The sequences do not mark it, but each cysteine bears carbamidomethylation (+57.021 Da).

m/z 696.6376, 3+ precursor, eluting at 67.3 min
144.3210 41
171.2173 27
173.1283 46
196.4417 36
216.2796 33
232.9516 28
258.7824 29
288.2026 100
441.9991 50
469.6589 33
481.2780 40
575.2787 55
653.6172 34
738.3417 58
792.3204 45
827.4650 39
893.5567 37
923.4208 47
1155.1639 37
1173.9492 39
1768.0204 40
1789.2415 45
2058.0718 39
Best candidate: [Gln->pyro-Glu]-QKYEEMQSSAGQYGDDLR (probable)
PTMs: cyclisation to pyroglutamate on the N-terminus; Intensity explained: 31%; Bonds covered: 5 of 17; Observed mass: 2086.891 Da; Order taken from the database: Q1-M6, Q7-A10, G11-Q12, G14-D16, L17-R18
Explained peaks: y2 (288.2026), y5 (575.2787), y6 (738.3417), b6 (792.3204), y8 (923.4208)

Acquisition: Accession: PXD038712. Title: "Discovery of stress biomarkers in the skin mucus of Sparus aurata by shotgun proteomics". Sample origin: Sparus aurata. Experimental condition: material: skin mucus; treatment: hypoxia. enzyme=trypsin. Spectra were acquired on Q Exactive.